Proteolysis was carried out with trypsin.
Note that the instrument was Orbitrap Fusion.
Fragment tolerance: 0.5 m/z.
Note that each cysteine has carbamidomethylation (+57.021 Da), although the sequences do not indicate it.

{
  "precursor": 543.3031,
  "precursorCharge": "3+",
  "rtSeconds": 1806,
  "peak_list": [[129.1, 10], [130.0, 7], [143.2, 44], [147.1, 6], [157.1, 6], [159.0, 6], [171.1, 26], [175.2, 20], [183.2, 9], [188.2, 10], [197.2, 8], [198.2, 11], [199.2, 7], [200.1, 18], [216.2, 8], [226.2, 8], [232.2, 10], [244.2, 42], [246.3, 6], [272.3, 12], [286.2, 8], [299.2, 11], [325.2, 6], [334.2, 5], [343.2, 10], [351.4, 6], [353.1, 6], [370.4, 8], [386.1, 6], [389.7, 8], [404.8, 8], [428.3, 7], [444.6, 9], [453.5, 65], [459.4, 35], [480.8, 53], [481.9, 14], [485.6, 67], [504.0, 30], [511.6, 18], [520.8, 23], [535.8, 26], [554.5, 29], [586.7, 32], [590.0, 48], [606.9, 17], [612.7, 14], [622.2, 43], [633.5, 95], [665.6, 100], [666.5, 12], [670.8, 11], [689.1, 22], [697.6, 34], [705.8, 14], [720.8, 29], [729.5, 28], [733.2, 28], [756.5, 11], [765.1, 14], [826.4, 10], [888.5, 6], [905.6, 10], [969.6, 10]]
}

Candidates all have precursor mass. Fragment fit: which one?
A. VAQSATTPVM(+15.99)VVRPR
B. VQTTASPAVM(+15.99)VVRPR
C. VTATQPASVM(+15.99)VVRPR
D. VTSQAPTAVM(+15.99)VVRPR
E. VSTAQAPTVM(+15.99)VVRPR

Answer: A

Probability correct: 99%
Ions assigned:
m/z 175.2: y1 +R
m/z 272.3: y2 +P
m/z 969.6: y8
m/z 485.6: y8++
m/z 535.8: y9++ +T
m/z 586.7: y10++ +T
m/z 622.2: y11++ +A
m/z 665.6: y12++ +S
m/z 729.5: y13++ +Q
m/z 765.1: y14++ +A
m/z 171.1: b2 +VA
m/z 299.2: b3 +Q
m/z 386.1: b4 +S
m/z 157.1: y1-H2O
m/z 143.2: a2
m/z 756.5: b8 or y6-NH3